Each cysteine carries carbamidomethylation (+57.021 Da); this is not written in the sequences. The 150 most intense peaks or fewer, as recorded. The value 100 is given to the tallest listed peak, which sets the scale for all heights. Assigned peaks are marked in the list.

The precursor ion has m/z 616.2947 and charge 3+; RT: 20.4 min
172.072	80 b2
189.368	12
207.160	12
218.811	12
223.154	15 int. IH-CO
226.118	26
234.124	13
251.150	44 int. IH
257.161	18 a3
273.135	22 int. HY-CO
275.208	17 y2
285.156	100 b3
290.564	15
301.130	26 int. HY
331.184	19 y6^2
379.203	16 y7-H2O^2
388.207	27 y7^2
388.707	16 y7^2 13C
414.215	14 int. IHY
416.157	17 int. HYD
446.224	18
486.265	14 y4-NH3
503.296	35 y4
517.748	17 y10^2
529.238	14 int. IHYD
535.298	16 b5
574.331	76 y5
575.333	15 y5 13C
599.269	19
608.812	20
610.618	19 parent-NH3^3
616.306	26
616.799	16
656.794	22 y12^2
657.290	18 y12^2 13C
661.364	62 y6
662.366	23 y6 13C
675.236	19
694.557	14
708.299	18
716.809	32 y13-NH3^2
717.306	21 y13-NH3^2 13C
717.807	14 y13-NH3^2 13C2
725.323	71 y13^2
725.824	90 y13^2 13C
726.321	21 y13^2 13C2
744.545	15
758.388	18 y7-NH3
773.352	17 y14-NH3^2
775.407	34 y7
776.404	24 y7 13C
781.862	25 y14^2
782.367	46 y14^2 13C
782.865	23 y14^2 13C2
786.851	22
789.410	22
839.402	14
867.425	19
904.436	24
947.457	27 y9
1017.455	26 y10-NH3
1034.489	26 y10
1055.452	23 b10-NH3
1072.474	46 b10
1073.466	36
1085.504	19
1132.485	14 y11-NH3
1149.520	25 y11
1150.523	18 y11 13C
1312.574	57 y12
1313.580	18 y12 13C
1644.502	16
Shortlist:
- NGLIHYDSGDNSANNKK (99%)
Modified residues: none; Intensity explained: 78%

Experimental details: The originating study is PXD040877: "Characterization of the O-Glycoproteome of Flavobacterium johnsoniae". Taxon: Flavobacterium johnsoniae UW101. Recorded for this sample: strain: UW101; extract: SDS-PAGE gel bands, trypsin digest. Protein digestion was performed with trypsin. The measurements were made on Orbitrap Fusion Lumos.